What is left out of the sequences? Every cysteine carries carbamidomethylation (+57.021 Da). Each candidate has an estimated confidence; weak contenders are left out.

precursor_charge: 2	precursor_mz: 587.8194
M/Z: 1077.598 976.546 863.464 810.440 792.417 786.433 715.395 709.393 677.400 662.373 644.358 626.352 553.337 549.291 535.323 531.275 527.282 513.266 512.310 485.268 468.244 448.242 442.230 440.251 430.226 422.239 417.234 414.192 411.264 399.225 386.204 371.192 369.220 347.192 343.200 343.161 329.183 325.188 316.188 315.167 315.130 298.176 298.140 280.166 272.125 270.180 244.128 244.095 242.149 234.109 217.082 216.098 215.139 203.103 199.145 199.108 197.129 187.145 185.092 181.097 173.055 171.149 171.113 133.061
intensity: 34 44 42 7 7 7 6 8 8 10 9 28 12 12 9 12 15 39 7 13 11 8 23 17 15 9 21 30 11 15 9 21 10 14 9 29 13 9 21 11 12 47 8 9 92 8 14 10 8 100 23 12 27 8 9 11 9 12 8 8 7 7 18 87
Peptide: GDVVAALTTLTN - high, 99%
PTMs: none
Molecular formula: C50H87N13O19
Theoretical neutral mass: 1173.6241 Da
Intensity explained: 66%
Measured neutral mass: 1173.624 Da
What each peak is: 133.061 -> y1, 234.109 -> y2, 347.192 -> y3, 448.242 -> y4, 549.291 -> y5, 662.373 -> y6, 173.055 -> b2, 272.125 -> b3, 371.192 -> b4, 442.230 -> b5, 513.266 -> b6, 626.352 -> b7, 216.098 -> y2-H2O, 217.082 -> y2-NH3, 329.183 -> y3-H2O, 430.226 -> y4-H2O, 531.275 -> y5-H2O, 644.358 -> y6-H2O, 715.395 -> y7-H2O, 786.433 -> y8-H2O, 709.393 -> b8-H2O, 810.440 -> b9-H2O, 244.128 -> a3, 343.200 -> a4, 171.113 -> internal-VA, 171.149 -> internal-VV-CO, 185.092 -> internal-TT-H2O, 187.145 -> internal-LT-CO, 197.129 -> internal-LT-H2O, 199.145 -> internal-VV, 203.103 -> internal-TT, 215.139 -> internal-LT, 242.149 -> internal-VAA, 270.180 -> internal-VVA, 298.176 -> internal-LTT-H2O, 316.188 -> internal-LTT, 417.234 -> internal-TTLT

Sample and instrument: Organisms in this study: Spodoptera frugiperda and Trichoplusia ni. Experimental condition: strain: High Five; material: cells; extract: tryptic peptides, high pH reversed-phase prefractionated; method: MaxQuant Andromeda peak list, HCD FTMS. enzyme=trypsin. Peaks come from MaxQuant's processed lists, in which most multiply charged fragments are given as 1+.